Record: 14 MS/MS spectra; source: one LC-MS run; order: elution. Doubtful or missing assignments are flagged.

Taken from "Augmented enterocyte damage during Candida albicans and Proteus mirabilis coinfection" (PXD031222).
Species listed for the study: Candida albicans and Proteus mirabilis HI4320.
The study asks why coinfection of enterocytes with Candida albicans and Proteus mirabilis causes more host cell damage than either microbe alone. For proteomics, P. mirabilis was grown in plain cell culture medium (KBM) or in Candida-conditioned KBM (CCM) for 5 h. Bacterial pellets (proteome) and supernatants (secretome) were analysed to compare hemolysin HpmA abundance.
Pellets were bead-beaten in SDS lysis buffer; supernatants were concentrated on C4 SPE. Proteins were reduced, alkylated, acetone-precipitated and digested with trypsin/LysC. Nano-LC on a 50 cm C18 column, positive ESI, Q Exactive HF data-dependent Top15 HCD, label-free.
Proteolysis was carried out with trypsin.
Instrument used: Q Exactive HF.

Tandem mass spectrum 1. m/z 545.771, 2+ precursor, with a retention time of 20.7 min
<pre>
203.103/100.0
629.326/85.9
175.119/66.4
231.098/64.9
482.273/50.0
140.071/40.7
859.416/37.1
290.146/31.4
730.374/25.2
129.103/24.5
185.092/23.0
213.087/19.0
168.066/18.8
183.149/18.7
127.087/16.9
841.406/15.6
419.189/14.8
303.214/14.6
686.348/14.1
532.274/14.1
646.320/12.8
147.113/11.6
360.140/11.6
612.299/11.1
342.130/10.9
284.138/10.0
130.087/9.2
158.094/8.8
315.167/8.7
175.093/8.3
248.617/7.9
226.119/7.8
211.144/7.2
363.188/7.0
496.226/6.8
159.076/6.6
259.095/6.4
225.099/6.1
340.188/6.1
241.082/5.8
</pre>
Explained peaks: 129.103 -> y1-H2O, 130.087 -> y1-NH3, 147.113 -> y1, 175.093 -> a2, 363.188 -> y3, 646.320 -> y5
Assignment: AMNKPWSEK (prob. 90%)
Another precursor seems to contribute: TEETPIEDR [z=2] - 175.119 -> y1, 231.098 -> b2, 290.146 -> y2, 360.140 -> b3, 419.189 -> y3, 532.274 -> y4, 629.326 -> y5, 730.374 -> y6, 859.416 -> y7

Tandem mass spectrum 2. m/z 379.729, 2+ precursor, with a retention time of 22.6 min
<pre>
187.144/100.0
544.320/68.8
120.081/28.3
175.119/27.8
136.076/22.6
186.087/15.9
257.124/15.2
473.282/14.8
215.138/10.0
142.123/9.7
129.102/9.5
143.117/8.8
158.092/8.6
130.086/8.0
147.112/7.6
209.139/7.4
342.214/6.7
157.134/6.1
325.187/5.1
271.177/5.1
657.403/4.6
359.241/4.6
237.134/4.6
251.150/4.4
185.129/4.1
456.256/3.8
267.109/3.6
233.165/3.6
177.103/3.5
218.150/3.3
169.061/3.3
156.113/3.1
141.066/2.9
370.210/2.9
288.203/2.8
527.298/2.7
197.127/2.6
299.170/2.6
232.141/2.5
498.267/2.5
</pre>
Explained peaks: 157.134 -> int LA-CO, 158.092 -> y1-NH3, 175.119 -> y1, 185.129 -> int LA, 186.087 -> int AN, 187.144 -> a2, 197.127 -> b2-H2O, 215.138 -> b2, 257.124 -> int ANA, 271.177 -> y2-NH3, 288.203 -> y2, 299.170 -> int LAN, 342.214 -> y3-NH3, 359.241 -> y3, 370.210 -> int LANA, 456.256 -> y4-NH3, 473.282 -> y4, 527.298 -> y5-NH3, 544.320 -> y5, 657.403 -> y6
Assignment: TLANAIR (prob. 99%)

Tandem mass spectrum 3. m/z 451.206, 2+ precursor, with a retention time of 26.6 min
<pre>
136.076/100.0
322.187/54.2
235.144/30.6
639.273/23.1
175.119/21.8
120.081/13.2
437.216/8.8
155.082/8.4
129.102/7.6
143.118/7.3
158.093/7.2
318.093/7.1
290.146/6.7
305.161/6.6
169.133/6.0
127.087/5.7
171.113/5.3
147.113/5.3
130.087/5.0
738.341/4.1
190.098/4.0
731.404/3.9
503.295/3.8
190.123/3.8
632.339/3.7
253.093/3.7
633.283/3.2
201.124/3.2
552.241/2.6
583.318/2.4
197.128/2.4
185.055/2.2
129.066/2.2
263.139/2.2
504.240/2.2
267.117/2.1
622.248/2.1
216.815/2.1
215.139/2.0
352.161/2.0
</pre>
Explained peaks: 120.081 -> imm(F), 136.076 -> imm(Y), 158.093 -> y1-NH3, 175.119 -> y1, 235.144 -> a2, 263.139 -> b2, 305.161 -> y2-NH3, 318.093 -> int SDD, 322.187 -> y2, 437.216 -> y3, 552.241 -> y4, 622.248 -> y5-NH3, 639.273 -> y5, 738.341 -> y6
Assignment: YVSDDFR (prob. 99%)

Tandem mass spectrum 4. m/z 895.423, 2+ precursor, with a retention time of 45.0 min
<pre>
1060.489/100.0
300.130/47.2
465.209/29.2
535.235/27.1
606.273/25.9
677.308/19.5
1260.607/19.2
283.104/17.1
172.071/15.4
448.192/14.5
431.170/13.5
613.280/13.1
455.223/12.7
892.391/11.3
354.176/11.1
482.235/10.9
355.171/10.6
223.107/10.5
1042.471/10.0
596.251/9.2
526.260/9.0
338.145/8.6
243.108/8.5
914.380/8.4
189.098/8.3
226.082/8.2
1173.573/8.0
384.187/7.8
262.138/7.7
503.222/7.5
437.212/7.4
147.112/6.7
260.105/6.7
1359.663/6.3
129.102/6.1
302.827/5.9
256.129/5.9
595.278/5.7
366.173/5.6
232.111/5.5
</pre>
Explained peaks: 129.102 -> y1-H2O, 147.112 -> y1, 172.071 -> b2, 232.111 -> int QM-CO, 243.108 -> int NQ, 256.129 -> int PAS, 260.105 -> int QM, 262.138 -> y2, 283.104 -> b3-NH3, 300.130 -> b3, 384.187 -> int PASQ, 431.170 -> b4, 455.223 -> int PASQA, 526.260 -> int PASQAA, 535.235 -> y5, 606.273 -> y6, 677.308 -> y7, 892.391 -> y9, 1042.471 -> y11-H2O, 1060.489 -> y11, 1173.573 -> y12, 1260.607 -> y13, 1359.663 -> y14
Assignment: GNQMVSIPASQAASGEDK (prob. 99%)

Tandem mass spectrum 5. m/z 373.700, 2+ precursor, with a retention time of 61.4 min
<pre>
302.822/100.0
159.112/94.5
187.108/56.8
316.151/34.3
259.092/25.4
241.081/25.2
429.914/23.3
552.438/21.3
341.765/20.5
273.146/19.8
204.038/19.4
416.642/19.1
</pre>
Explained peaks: 159.112 -> a2, 187.108 -> b2, 241.081 -> int EE-H2O, 259.092 -> int EE, 316.151 -> b3
Assignment: SVEEILG (prob. 85%); alternatively anything else (prob. 15%)

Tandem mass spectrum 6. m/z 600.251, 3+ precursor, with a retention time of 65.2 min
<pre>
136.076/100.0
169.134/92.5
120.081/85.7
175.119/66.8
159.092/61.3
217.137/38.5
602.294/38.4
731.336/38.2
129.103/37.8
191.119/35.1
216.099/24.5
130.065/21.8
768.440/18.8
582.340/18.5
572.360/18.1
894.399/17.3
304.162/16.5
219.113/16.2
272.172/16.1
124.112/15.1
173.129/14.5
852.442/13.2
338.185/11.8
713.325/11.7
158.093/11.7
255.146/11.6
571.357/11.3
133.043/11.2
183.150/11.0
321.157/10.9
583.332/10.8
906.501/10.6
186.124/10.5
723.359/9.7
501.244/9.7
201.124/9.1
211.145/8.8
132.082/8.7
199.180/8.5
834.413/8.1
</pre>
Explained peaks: 133.043 -> imm(C(cam)), 136.076 -> imm(Y), 158.093 -> y1-NH3, 159.092 -> imm(W), 175.119 -> y1, 186.124 -> b2, 321.157 -> y2-NH3, 338.185 -> y2, 501.244 -> y3, 602.294 -> y4, 713.325 -> y5-H2O, 731.336 -> y5, 894.399 -> y6
Assignment: GKEEDC[Carbamidomethyl]WYETYYR (prob. 99%)

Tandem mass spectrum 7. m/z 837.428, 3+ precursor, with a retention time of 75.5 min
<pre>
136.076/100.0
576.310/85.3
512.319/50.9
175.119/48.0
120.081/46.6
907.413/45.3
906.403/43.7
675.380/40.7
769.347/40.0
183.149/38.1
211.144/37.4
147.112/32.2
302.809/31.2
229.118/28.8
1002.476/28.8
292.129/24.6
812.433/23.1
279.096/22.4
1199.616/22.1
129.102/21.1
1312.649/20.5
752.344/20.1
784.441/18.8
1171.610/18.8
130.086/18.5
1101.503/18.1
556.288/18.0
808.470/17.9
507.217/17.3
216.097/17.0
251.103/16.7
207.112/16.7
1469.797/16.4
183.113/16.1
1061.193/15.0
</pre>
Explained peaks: 129.102 -> y1-H2O, 130.086 -> y1-NH3, 136.076 -> imm(Y), 147.112 -> y1, 512.319 -> b4, 556.288 -> b9-NH3++, 675.380 -> b5, 752.344 -> y6, 784.441 -> a6, 812.433 -> b6, 1101.503 -> y9, 1171.610 -> a10, 1199.616 -> b10
Assignment: RLIEYHSQTAPLVSYYQNEAK (prob. 90%)

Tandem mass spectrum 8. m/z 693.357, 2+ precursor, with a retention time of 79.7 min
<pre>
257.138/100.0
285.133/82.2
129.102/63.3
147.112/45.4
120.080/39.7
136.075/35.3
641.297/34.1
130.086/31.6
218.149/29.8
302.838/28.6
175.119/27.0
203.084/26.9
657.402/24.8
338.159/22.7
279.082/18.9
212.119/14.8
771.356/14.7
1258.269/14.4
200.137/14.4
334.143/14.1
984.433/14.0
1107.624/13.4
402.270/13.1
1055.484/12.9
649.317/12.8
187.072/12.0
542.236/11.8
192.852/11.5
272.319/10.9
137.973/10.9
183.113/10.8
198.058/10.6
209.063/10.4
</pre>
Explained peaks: 120.080 -> imm(F), 129.102 -> y1-H2O, 130.086 -> y1-NH3, 147.112 -> y1, 187.072 -> int AD, 200.137 -> y2-H2O, 218.149 -> y2, 257.138 -> a2, 285.133 -> b2, 338.159 -> b3-H2O, 402.270 -> y4, 542.236 -> b5, 641.297 -> b6, 984.433 -> b9, 1055.484 -> b10
Assignment: HFAADVIDDAIAK (prob. 99%)

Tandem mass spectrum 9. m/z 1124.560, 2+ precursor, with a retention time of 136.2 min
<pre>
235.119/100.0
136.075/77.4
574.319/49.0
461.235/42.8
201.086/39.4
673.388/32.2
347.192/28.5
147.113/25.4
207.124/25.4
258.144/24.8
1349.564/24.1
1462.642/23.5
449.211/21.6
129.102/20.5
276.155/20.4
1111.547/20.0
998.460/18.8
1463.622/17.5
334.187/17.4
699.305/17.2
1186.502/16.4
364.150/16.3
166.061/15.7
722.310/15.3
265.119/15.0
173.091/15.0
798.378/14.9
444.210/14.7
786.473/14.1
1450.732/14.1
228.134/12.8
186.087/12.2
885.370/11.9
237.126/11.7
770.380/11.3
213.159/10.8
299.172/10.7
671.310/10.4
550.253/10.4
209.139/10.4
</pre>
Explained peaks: 129.102 -> y1-H2O, 136.075 -> imm(Y), 147.113 -> y1, 173.091 -> a2, 186.087 -> int NA, 201.086 -> b2, 207.124 -> int PH-CO, 213.159 -> int IV, 228.134 -> int LN, 235.119 -> int PH, 258.144 -> y2-H2O, 265.119 -> int YT, 276.155 -> y2, 299.172 -> int LNA, 334.187 -> int PHV, 347.192 -> y3, 364.150 -> b3, 444.210 -> y4-NH3, 449.211 -> int PHVD, 461.235 -> y4, 574.319 -> y5, 671.310 -> a6, 673.388 -> y6, 699.305 -> b6, 770.380 -> a7, 786.473 -> y7, 798.378 -> b7, 1186.502 -> b11, 1349.564 -> b12, 1450.732 -> y13, 1462.642 -> b13
Assignment: AEYTPHVDTGDYIIVLNAEK (prob. 99%)

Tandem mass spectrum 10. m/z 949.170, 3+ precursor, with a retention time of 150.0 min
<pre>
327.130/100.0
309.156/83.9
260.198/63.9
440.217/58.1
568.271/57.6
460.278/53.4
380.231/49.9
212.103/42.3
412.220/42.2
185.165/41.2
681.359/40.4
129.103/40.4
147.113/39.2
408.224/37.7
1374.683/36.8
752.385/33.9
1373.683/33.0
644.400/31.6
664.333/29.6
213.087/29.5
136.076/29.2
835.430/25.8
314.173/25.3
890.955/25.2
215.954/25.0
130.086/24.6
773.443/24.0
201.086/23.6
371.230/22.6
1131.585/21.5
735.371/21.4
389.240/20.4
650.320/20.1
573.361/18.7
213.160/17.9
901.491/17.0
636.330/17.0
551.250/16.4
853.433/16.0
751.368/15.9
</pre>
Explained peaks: 129.103 -> y1-H2O, 130.086 -> y1-NH3, 147.113 -> y1, 185.165 -> a2, 213.160 -> b2, 260.198 -> y2, 309.156 -> int PPN, 314.173 -> int EAL, 327.130 -> int PDN, 371.230 -> y3-H2O, 389.240 -> y3, 408.224 -> int PPNV, 440.217 -> int PDNI, 460.278 -> y4, 568.271 -> int PDNIQ, 573.361 -> y5, 644.400 -> y6, 650.320 -> y13-NH3++, 681.359 -> int PDNIQL, 773.443 -> y7, 890.955 -> y18++, 901.491 -> y8, 1131.585 -> y10, 1373.683 -> y14, 1374.683 -> y14 isotope
Assignment: IVPDNIQLATPPNVGGGATEQEALAELK (prob. 90%)

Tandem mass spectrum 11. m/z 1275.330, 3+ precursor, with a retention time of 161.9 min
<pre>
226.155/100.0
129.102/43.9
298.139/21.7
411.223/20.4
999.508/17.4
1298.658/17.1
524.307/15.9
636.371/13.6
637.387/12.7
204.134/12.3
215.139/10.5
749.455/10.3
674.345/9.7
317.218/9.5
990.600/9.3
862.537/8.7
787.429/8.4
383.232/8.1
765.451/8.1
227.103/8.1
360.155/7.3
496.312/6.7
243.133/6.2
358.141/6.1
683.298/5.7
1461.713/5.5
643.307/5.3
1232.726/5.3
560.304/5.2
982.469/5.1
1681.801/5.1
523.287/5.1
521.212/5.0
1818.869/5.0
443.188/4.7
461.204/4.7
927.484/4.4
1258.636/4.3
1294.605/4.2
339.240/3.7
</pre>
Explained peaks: 129.102 -> y1-H2O, 204.134 -> y2, 215.139 -> a2, 243.133 -> b2, 298.139 -> int PEA, 317.218 -> y3, 339.240 -> int LPK, 360.155 -> int PFD, 411.223 -> int PEAI, 461.204 -> int PFDT, 521.212 -> int HGYY, 523.287 -> int PKPEA, 524.307 -> int PEAIL, 560.304 -> y5, 636.371 -> int PKPEAI, 637.387 -> int PEAILL, 674.345 -> y6, 683.298 -> int PDINNE, 787.429 -> y7, 999.508 -> y9, 1232.726 -> b11, 1298.658 -> y12, 1461.713 -> y13, 1681.801 -> y15, 1818.869 -> y16
Assignment: ELPKPEAILLQPFDTVTIHGYYPTTPDINNEIGK (prob. 90%)

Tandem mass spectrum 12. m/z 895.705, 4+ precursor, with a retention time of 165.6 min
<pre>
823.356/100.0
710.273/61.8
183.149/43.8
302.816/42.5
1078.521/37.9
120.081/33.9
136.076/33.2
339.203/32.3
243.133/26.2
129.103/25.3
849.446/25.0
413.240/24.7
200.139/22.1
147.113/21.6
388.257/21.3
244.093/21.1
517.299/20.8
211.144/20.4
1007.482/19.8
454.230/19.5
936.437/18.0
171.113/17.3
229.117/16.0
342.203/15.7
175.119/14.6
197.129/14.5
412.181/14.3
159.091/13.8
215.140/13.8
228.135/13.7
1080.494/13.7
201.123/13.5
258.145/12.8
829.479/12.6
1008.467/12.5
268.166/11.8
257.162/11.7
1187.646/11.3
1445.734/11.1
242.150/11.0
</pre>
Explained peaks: 129.103 -> y1-H2O, 136.076 -> imm(Y), 147.113 -> y1, 183.149 -> int IP-CO, 201.123 -> int SL, 211.144 -> int IP, 215.140 -> int EL-CO, 242.150 -> int LQ, 243.133 -> int EL, 244.093 -> int NE, 257.162 -> y2-H2O, 258.145 -> y2-NH3, 339.203 -> int PLQ, 388.257 -> y3, 412.181 -> b7++, 454.230 -> int PLQD, 517.299 -> y4, 710.273 -> b6, 823.356 -> b7, 829.479 -> y7, 936.437 -> b8, 1007.482 -> b9, 1078.521 -> b10
Assignment: HNEAEELLAAIPLQDQDSYYHSLLAQIELQK (prob. 90%)

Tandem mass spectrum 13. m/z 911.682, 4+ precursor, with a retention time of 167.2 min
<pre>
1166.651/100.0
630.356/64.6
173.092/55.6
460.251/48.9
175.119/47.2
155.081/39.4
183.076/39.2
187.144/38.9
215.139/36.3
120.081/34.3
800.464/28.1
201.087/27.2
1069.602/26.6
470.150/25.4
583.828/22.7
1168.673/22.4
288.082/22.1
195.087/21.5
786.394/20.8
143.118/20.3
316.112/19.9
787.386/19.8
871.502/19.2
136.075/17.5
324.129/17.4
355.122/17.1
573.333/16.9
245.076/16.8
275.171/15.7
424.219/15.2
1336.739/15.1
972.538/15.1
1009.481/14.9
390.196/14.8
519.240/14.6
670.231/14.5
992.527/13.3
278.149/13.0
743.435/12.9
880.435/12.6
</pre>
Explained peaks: 120.081 -> imm(F), 136.075 -> imm(Y), 173.092 -> a2, 175.119 -> y1, 183.076 -> b2-H2O, 187.144 -> int IT-CO, 195.087 -> int HG, 201.087 -> b2, 215.139 -> int IT, 245.076 -> int DE, 288.082 -> int GDD, 316.112 -> int DEA, 324.129 -> int EHG, 355.122 -> b4-H2O, 424.219 -> int PPTAG, 460.251 -> y4, 470.150 -> b5-H2O, 573.333 -> y5, 583.828 -> y12++, 630.356 -> y6, 670.231 -> b7-H2O, 743.435 -> y7, 800.464 -> y8, 871.502 -> y9, 972.538 -> y10, 1069.602 -> y11, 1166.651 -> y12, 1336.739 -> y14
Assignment: EAGDDEAMFFDHDYITALEHGLPPTAGLGIGIDR (prob. 90%)

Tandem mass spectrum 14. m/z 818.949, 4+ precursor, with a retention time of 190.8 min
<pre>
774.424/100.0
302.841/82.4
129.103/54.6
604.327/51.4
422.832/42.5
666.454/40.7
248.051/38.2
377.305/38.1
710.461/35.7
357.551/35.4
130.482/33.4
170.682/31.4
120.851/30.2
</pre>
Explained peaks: 604.327 -> y5, 710.461 -> b6, 774.424 -> y7
Assignment: RVLLLDNLSEYIKPGMSIEDVLGIIANMR (prob. 60%); alternatively anything else (prob. 40%)